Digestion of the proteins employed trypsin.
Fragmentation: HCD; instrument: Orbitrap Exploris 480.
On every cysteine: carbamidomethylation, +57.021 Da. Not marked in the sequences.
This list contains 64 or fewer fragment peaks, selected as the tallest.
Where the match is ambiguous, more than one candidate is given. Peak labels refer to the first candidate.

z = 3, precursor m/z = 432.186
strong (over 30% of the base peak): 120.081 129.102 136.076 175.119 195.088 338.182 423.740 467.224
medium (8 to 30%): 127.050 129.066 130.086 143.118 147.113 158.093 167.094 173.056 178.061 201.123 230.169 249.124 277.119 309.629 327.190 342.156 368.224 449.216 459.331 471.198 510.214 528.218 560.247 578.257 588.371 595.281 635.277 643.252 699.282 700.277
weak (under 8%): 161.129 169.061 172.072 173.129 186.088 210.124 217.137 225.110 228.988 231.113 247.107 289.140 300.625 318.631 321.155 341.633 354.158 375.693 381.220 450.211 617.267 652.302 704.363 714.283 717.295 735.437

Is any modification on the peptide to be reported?
No modifications to list.

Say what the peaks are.
175.12 (y1 +R), 338.18 (y2 +Y), 467.22 (y3 +E), 595.28 (y4 +Q), 652.30 (y5 +G), 195.09 (b2 +GH), 342.16 (b3 +F), 471.20 (b4 +E), 528.22 (b5 +G), 643.25 (b6 +D), 700.28 (b7 +G), 158.09 (y1-NH3), 321.16 (y2-NH3), 449.22 (y3-H2O), 225.11 (y3-H2O^2), 578.26 (y4-NH3), 289.14 (y4-H2O^2), 635.28 (y5-NH3), 510.21 (b5-H2O), 341.63 (b7-H2O^2), 167.09 (a2), 173.06 (internal GD), 186.09 (internal GQ), 249.12 (internal FE-CO), 277.12 (internal FE), 120.08 (immonium F), 136.08 (immonium Y)

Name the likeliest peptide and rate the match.
GHFEGDGQEYR
Probability: 99%
Alternatives: none close